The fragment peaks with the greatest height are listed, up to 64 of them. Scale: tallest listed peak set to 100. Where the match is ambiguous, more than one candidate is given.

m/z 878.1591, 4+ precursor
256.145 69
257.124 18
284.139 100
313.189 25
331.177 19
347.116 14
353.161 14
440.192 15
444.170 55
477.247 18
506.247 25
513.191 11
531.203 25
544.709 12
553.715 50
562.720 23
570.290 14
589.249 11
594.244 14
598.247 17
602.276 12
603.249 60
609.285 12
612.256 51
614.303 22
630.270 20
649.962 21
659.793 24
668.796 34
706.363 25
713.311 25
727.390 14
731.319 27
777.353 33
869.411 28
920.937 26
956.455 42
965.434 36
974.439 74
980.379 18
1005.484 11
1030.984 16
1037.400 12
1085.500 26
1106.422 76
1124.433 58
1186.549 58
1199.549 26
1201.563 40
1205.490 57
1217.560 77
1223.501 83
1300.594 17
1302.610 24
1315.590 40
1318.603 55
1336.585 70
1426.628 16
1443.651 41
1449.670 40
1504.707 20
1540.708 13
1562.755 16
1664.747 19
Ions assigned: 477.247 (y4+), 614.303 (y5+ +H), 727.390 (y6+ +L), 1005.484 (y8+ +YD), 1217.560 (y10+ +PD), 609.285 (y10++), 1318.603 (y11+ +T), 1504.707 (y13+ +SV), 1664.747 (y14+ +C(cam)), 974.439 (y16++ +PW), 649.962 (y16+++), 1030.984 (y17++ +I), 980.379 (b8+), 1037.400 (b9+ +G), 1124.433 (b10+ +S), 562.720 (b10++), 1223.501 (b11+ +V), 612.256 (b11++), 1336.585 (b12+ +L), 668.796 (b12++), 1449.670 (b13+ +L), 1562.755 (b14+ +I), 331.177 (y2-H2O+), 1199.549 (y10-H2O+), 1300.594 (y11-H2O+), 965.434 (y16-H2O++), 1106.422 (b10-H2O+), 553.715 (b10-H2O++), 1205.490 (b11-H2O+), 603.249 (b11-H2O++), 659.793 (b12-H2O++), 1186.549 (b21-H2O++), 256.145 (internal-PW-CO), 284.139 (internal-PW), 347.116 (internal-WC(cam)), 444.170 (internal-PWC(cam)), 531.203 (internal-PWC(cam)S), 630.270 (internal-PWC(cam)SV), 731.319 (internal-PWC(cam)SVT)
Matches:
1. TYHTC(cam)TTDGSVLLIPWC(cam)SVTPDYDLHGAW(ox)K, favoured, 75%
Neutral mass: 3508.607 Da

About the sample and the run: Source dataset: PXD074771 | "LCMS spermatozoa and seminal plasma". Origin (species): Equus caballus. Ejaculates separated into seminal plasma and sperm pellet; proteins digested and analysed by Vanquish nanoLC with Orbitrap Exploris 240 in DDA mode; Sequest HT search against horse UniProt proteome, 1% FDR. Conditions of this sample: material: spermatozoa (semen pellet). Digestion was done with trypsin. The fragments were produced by HCD.